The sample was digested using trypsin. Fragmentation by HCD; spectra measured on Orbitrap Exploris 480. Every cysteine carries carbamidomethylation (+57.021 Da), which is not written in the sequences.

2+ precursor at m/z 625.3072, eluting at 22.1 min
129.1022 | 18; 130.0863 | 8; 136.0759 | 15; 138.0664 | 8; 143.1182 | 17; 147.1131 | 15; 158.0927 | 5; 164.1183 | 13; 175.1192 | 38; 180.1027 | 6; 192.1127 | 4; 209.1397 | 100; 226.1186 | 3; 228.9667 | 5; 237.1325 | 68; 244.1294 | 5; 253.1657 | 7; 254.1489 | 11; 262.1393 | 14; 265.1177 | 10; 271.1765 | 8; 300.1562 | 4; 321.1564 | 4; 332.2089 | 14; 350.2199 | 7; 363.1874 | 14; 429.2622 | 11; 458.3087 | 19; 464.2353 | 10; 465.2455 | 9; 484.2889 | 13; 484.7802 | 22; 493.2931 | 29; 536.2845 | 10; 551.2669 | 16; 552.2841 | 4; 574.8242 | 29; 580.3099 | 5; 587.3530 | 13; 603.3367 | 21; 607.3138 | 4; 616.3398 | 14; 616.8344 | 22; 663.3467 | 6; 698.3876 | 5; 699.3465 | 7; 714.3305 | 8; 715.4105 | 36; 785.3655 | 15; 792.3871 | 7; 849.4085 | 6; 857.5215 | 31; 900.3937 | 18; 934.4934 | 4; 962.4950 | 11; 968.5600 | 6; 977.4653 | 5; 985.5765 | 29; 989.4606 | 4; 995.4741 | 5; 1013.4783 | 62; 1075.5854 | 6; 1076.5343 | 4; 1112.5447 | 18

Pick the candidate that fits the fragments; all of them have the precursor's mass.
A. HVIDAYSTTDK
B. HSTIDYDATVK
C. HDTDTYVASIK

Answer: A

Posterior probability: 99%
What each peak is: 209.1397 a2, 237.1325 b2, 1013.4783 y9, 129.1022 y1-H2O, 1112.5447 y10, 900.3937 y8, 551.2669 y5, 147.1131 y1, 136.0759 immonium Y, 785.3655 y7, 363.1874 y3, 262.1393 y2, 332.2089 b3-H2O, 464.2353 y4, 536.2845 b5, 465.2455 b4, 130.0863 y1-NH3, 714.3305 y6, 350.2199 b3, 699.3465 b6, 995.4741 y9-H2O, 244.1294 y2-H2O, 300.1562 int. IDA